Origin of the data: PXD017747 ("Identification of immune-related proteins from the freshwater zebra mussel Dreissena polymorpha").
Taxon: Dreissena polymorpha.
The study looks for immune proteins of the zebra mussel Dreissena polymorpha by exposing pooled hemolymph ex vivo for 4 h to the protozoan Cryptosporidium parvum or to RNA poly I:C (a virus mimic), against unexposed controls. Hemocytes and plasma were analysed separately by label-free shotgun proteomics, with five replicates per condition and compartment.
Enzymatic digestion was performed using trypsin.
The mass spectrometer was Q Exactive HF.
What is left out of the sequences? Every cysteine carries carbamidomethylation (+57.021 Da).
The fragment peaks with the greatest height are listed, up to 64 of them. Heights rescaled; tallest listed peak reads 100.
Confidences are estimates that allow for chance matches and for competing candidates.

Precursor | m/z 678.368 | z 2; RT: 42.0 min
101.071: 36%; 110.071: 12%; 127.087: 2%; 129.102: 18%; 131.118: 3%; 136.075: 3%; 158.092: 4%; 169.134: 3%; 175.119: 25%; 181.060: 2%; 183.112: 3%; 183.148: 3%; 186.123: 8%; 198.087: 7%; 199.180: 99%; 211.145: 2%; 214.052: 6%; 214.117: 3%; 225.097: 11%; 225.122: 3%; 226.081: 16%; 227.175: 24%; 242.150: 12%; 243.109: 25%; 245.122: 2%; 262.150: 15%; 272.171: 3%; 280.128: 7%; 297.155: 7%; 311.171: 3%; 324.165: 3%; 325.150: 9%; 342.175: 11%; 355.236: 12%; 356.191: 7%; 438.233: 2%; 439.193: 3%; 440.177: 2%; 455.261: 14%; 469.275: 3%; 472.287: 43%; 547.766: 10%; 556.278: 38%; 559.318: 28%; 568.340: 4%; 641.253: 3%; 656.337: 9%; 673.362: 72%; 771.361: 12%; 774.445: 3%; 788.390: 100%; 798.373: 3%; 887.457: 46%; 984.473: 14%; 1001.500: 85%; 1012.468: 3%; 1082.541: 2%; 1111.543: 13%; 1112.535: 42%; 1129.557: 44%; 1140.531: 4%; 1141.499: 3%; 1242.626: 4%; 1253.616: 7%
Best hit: IIQNVDNSPLSR
Est. probability: 0.99
Alternatives: none found
Modifications: none; Elemental formula: C57H98N18O20; Theoretical neutral mass: 1354.7205 Da; Source protein: Peptidase M16 N-terminal domain-containing protein (DPMN_026817, A0A9D4LU38); Position in protein: 48-59; Organism: Dreissena polymorpha; Order taken from the database: P9-L10
Annotated peaks:
101.071: 36% Imm-Q; 110.071: 12% ?; 127.087: 2% ?; 129.102: 18% ?; 131.118: 3% ?; 136.075: 3% ?; 158.092: 4% y1-NH3; 169.134: 3% ?; 175.119: 25% y1; 181.060: 2% ?; 183.112: 3% ?; 183.148: 3% int. PL-CO; 186.123: 8% int. NV-CO; 198.087: 7% ?; 199.180: 99% a2; 211.145: 2% int. PL; 214.052: 6% ?; 214.117: 3% int. NV; 225.097: 11% ?; 225.122: 3% ?; 226.081: 16% ?; 227.175: 24% b2; 242.150: 12% int. IQ; 243.109: 25% int. QN; 245.122: 2% y2-NH3; 262.150: 15% y2; 272.171: 3% ?; 280.128: 7% ?; 297.155: 7% ?; 311.171: 3% ?; 324.165: 3% ?; 325.150: 9% ?; 342.175: 11% int. QNV; 355.236: 12% b3; 356.191: 7% int. IQN; 438.233: 2% ?; 439.193: 3% ?; 440.177: 2% ?; 455.261: 14% y4-NH3; 469.275: 3% b4; 472.287: 43% y4; 547.766: 10% ?; 556.278: 38% y10-H2O^2; 559.318: 28% y5; 568.340: 4% b5; 641.253: 3% ?; 656.337: 9% y6-NH3; 673.362: 72% y6; 771.361: 12% y7-NH3; 774.445: 3% ?; 788.390: 100% y7; 798.373: 3% ?; 887.457: 46% y8; 984.473: 14% y9-NH3; 1001.500: 85% y9; 1012.468: 3% ?; 1082.541: 2% ?; 1111.543: 13% y10-H2O; 1112.535: 42% y10-NH3; 1129.557: 44% y10; 1140.531: 4% ?; 1141.499: 3% ?; 1242.626: 4% ?; 1253.616: 7% ?